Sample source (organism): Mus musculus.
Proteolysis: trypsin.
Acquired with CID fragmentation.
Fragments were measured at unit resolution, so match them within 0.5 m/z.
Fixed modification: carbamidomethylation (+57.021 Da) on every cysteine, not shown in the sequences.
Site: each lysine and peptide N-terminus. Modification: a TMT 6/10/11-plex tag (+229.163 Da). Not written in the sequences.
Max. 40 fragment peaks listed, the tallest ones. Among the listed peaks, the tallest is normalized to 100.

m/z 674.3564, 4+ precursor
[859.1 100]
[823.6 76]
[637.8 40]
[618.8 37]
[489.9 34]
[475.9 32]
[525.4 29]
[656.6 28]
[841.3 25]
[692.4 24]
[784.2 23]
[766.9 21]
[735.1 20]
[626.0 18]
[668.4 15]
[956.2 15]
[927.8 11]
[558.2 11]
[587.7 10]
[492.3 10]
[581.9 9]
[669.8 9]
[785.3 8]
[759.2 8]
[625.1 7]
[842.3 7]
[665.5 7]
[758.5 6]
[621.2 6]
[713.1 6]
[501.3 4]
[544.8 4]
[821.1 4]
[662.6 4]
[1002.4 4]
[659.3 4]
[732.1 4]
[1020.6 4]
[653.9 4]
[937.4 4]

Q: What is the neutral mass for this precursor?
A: Take the m/z, subtract 1.00728, multiply what remains by 4, and you get 2693.396 Da.

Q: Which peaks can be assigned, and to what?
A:
* 492.3 = y4
* 621.2 = y5
* 692.4 = y6
* 766.9 = y13++
* 823.6 = y14++
* 859.1 = y15++
* 927.8 = y16++
* 618.8 = y16+++
* 956.2 = y17++
* 637.8 = y17+++
* 1020.6 = y18++
* 713.1 = y19+++
* 732.1 = y20+++
* 501.3 = b3
* 558.2 = b4
* 784.2 = b6
* 841.3 = b7
* 489.9 = b8++
* 525.4 = b9++
* 937.4 = b16++
* 668.4 = b17+++
* 735.1 = b19+++
* 669.8 = precursor-H2O++++
* 785.3 = b6 M+1
* 842.3 = b7 M+1

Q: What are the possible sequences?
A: GITGPEGHALSRPEELEAEAVFR (confident)

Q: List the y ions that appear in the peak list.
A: y4, y5, y6, y13, y14, y15, y16, y17, y18, y19 and y20.

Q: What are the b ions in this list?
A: b3, b4, b6, b7, b8, b9, b16, b17 and b19.

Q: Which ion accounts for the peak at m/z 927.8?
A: The peak at m/z 927.8 is the ion y16++, which here means the last 16 residues (HALSRPEELEAEAVFR), charge 2+.

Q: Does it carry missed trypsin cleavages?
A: Zero missed sites.